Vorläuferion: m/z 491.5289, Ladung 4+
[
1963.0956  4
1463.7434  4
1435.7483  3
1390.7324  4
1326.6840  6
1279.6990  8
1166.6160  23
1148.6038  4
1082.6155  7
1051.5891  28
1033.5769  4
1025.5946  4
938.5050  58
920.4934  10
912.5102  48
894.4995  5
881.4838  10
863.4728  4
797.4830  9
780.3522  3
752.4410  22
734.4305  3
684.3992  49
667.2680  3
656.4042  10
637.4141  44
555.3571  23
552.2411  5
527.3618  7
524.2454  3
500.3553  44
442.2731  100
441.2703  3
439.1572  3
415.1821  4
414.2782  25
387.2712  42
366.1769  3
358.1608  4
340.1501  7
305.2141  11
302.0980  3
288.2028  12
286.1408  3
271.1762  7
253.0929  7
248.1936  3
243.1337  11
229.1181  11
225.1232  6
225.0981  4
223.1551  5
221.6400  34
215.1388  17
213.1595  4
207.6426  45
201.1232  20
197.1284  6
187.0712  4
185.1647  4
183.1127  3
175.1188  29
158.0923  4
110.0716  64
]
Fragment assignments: y1 +R (175.1188); y2 +L (288.2028); y3 +V (387.2712); y4 +I (500.3553); y5 +H (637.4141); y6 +D (752.4410); y7 +E (881.4838); y8 +G (938.5050); y9 +L (1051.5891); y10 +D (1166.6160); y11 +L (1279.6990); b1 +(tmtpro)-H (442.2731); b1^2+ (221.6400); b2 +L (555.3571); b3 +E (684.3992); b4 +L (797.4830); b5 +D (912.5102); b6 +L (1025.5946); b7 +G (1082.6155); b9 +ED (1326.6840); b10 +H (1463.7434); y1-17 (158.0923); y2-17 (271.1762); y6-18 (734.4305); y7-18 (863.4728); y8-18 (920.4934); y9-18 (1033.5769); y10-18 (1148.6038); y12-18 (1390.7324); b5-18 (894.4995); a1 (414.2782); a2 (527.3618); a3 (656.4042); a10 (1435.7483); parent (1963.0956); internal-IV-28 (185.1647); internal-GE (187.0712); internal-LD-28 (201.1232); internal-IV (213.1595); internal-LE-28 (215.1388); internal-DH-28 (225.0981); internal-LE-18 (225.1232); internal-LD (229.1181); internal-LE (243.1337); internal-DH (253.0929); internal-DLG (286.1408); internal-GED (302.0980); internal-ELD-18 (340.1501); internal-ELD (358.1608); internal-DHI (366.1769); internal-DLGE (415.1821); internal-GEDH (439.1572); imm. H (110.0716); intact tag (305.2141)
Sequence: (tmtpro)-HLELDLGEDHIVLR, probability 99%
Modified residues: a TMTpro tag on the N-terminus
Elemental formula: C81[13C]7H144N22[15N]2O26
Bonds covered: 13 of 13
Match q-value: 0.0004
Protein: PIH1 domain-containing protein 1 (PIH1D1, A0A9F5MZ67)
Protein positions: 230-243

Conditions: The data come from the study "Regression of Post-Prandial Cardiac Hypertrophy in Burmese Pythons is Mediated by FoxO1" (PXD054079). Origin (species): Python bivittatus. Sample details: material: heart ventricle tissue; mixed: pooled feeding timepoints (TMT multiplex). Proteolysis: trypsin. Spectrometer: Q Exactive HF-X. Charge deconvolution was applied to those fragments whose charge was readable.